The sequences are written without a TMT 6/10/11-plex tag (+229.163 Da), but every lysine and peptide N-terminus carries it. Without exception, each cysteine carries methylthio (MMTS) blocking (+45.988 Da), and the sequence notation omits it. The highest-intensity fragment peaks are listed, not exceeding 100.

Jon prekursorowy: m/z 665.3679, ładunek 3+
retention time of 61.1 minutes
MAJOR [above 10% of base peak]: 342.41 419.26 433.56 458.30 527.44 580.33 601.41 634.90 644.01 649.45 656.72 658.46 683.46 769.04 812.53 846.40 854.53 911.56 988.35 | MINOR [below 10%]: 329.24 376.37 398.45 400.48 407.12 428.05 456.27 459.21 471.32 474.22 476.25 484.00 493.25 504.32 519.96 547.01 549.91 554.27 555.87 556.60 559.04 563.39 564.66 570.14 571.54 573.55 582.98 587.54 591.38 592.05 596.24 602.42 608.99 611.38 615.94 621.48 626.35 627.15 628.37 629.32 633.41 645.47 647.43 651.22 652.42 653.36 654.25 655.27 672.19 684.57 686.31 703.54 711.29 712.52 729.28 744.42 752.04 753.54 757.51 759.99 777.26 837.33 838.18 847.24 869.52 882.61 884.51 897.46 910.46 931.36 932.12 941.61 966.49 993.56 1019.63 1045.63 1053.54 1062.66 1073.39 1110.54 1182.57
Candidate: VVGAVGTAGPSGPSGLPGER
Match confidence: almost certain
PTMs: only the fixed ones
Elemental formula: C83[13C]4H145N24[15N]O28
Precursor error: +1.2 ppm
Explained intensity: 16%
Taxon: Homo sapiens
Neutral mass: 1993.082 Da
Cleavage: one end was not made by the enzyme
Residues the ladder does not order: V2-A8, P10-S11, P13-S14, G15-L16, P17-G18, E19-R20
Peaks accounted for:
- b1, 329.24
- y4, 458.30
- y4 iso1, 459.21
- y11^2, 527.44
- y12^2, 555.87
- y6, 628.37
- b16^2, 769.04
- y8, 812.53
- b18^2, 846.40
- y9, 869.52
- b8, 884.51
- b9, 941.61
- y11, 1053.54
- y12, 1110.54

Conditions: organism=Homo sapiens. The peptides result from digestion with trypsin. The instrument in this experiment was Orbitrap Fusion Lumos; ions were fragmented by CID. Fragments were measured at unit resolution, so match them within 0.5 m/z.